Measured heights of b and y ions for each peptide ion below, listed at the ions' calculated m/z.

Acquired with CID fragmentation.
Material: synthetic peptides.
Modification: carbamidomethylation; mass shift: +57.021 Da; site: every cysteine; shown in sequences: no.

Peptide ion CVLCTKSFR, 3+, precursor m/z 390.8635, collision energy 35
175.119 2 y1
205.113 1 y3(2+)
260.106 8 b2
269.161 1 y4(2+)
319.685 4 y5(2+)
322.187 3 y2
373.190 8 b3
381.685 14 b6(2+)
399.700 12 y6(2+)
409.219 7 y3
425.202 2 b7(2+)
456.242 100 y7(2+)
505.776 12 y8(2+)
533.221 1 b4
537.314 2 y4
634.269 1 b5
638.362 3 y5
762.364 1 b6
798.393 1 y6
849.396 1 b7
911.477 1 y7

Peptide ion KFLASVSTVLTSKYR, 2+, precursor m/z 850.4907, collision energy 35
276.171 2 b2
338.182 5 y2
367.216 1 b7(2+)
389.255 4 b3
433.758 1 y7(2+)
460.292 11 b4
466.277 8 y3
467.274 2 b9(2+)
484.282 1 y8(2+)
523.816 1 b10(2+)
527.798 3 y9(2+)
547.324 8 b5
553.309 16 y4
574.340 2 b11(2+)
577.332 2 y10(2+)
620.848 4 y11(2+)
646.392 23 b6
654.357 27 y5
656.367 11 y12(2+)
712.909 46 y13(2+)
733.424 9 b7
763.435 3 b14(2+)
767.441 45 y6
786.443 70 y14(2+)
834.472 10 b8
866.509 23 y7
933.540 18 b9
967.557 30 y8
1046.625 11 b10
1054.589 100 y9
1147.672 8 b11
1153.658 30 y10
1234.704 2 b12
1240.690 55 y11
1311.727 31 y12
1362.799 4 b13
1424.811 14 y13
1525.862 3 b14
1571.879 3 y14

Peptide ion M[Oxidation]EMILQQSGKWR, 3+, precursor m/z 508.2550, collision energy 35
175.119 1 y1
181.103 1 y2(2+)
245.150 1 y3(2+)
273.661 1 y4(2+)
277.085 12 b2
317.177 3 y5(2+)
361.198 3 y2
381.206 6 y6(2+)
408.126 20 b3
445.236 15 y7(2+)
489.293 8 y3
501.778 59 y8(2+)
521.210 4 b4
546.315 4 y4
558.320 70 y9(2+)
581.783 1 b10(2+)
623.840 100 y10(2+)
633.347 11 y5
634.294 6 b5
674.823 1 b11(2+)
688.361 18 y11(2+)
761.405 4 y6
762.352 4 b6
889.464 1 y7
890.411 1 b7
977.443 1 b8
1002.548 1 y8
1034.464 1 b9
1115.632 1 y9
1162.559 1 b10

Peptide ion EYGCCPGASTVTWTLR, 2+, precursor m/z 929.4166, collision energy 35
288.203 2 y2
293.113 1 b2
350.135 1 b3
389.251 14 y3
482.267 2 y8(2+)
510.165 5 b4
517.785 1 y9(2+)
546.296 2 y10(2+)
575.330 20 y4
670.196 13 b5
674.838 17 y12(2+)
676.378 45 y5
754.853 6 y13(2+)
767.249 19 b6
775.446 10 y6
783.364 20 y14(2+)
824.270 9 b7
864.895 10 y15(2+)
876.494 69 y7
895.307 17 b8
963.526 38 y8
982.339 5 b9
1034.563 7 y9
1083.387 3 b10
1091.584 7 y10
1182.455 13 b11
1188.637 100 y11
1283.503 3 b12
1348.668 16 y12
1469.582 7 b13
1565.720 1 y14
1570.630 2 b14
1683.714 3 b15
1728.783 1 y15

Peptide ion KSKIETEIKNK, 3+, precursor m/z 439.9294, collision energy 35
147.113 3 y1
195.129 1 y3(2+)
216.134 2 b2
251.671 9 y4(2+)
261.156 5 y2
316.192 6 y5(2+)
344.205 6 b6(2+)
344.229 6 b3
366.716 32 y6(2+)
389.251 8 y3
408.727 10 b7(2+)
431.237 45 y7(2+)
457.313 6 b4
465.269 4 b8(2+)
487.779 7 y8(2+)
502.335 22 y4
529.316 8 b9(2+)
551.827 17 y9(2+)
586.338 45 b10(2+)
586.356 45 b5
595.343 100 y10(2+)
631.377 4 y5
732.425 3 y6
816.446 2 b7
861.468 1 y7
929.530 2 b8
974.552 3 y8

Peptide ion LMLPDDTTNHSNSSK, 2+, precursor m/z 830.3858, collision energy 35
245.132 4 b2
321.177 2 y3
358.216 3 b3
387.180 4 y7(2+)
435.220 2 y4
455.269 1 b4
488.228 2 y9(2+)
522.252 5 y5
545.742 6 y10(2+)
570.296 3 b5
603.255 4 y11(2+)
613.280 19 b11(2+)
651.781 100 y12(2+)
659.311 5 y6
670.301 1 b12(2+)
685.323 8 b6
708.323 48 y13(2+)
757.333 4 b14(2+)
773.354 4 y7
773.844 4 y14(2+)
786.370 17 b7
874.401 3 y8
887.418 1 b8
975.449 10 y9
1001.461 1 b9
1090.476 6 y10
1138.520 4 b10
1205.503 2 y11
1225.552 3 b11
1302.556 31 y12
1339.595 1 b12
1415.640 3 y13
1426.627 1 b13
1513.659 1 b14
1546.680 1 y14